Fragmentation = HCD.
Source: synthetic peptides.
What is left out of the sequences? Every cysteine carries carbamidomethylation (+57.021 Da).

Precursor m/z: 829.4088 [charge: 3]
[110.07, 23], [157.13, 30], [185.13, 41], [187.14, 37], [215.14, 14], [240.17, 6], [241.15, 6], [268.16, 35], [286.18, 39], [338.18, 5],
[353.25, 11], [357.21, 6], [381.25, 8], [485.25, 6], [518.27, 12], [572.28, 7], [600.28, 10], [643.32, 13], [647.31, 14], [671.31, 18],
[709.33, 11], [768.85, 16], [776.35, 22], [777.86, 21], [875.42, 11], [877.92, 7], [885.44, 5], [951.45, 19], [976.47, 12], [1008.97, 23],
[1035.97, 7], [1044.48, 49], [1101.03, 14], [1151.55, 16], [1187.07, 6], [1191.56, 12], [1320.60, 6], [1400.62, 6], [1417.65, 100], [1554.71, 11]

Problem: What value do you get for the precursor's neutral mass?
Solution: The m/z less the proton mass (1.00728), all multiplied by 3, is 2485.205 Da.

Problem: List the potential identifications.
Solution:
#1 LATLADFSLHPESQTVEENGTAR [near certain, 99%]

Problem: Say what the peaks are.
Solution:
- 110.07: immonium H
- 157.13: a2+
- 185.13: b2+
- 187.14: int(TL-CO)
- 215.14: int(TL)
- 268.16: b3-H2O+
- 286.18: b3+
- 338.18: int(SLH)
- 357.21: int(ATLA)
- 381.25: b4-H2O+
- 485.25: int(FSLH)
- 518.27: y5+
- 647.31: y6+
- 709.33: y13++
- 768.85: y14-H2O++
- 776.35: y7+
- 777.86: y14++
- 875.42: y8+
- 877.92: y16++
- 951.45: y17++
- 976.47: y9+
- 1008.97: y18++
- 1035.97: y19-NH3++
- 1044.48: y19++
- 1101.03: y20++
- 1151.55: y21++
- 1187.07: y22++
- 1191.56: y11+
- 1320.60: y12+
- 1400.62: y13-NH3+
- 1417.65: y13+
- 1554.71: y14+

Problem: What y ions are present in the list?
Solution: y5, y6, y7, y8, y9, y11, y12, y13, y14, y16, y17, y18, y19, y20, y21 and y22.

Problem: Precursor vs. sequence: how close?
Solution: Since the calculated m/z is 829.4101, the error works out to -1.6 ppm.

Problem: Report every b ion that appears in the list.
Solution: b2 and b3.

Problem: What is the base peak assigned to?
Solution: Peak m/z 1417.65 -> y13+: the last 13 residues (PESQTVEENGTAR), charge 1+.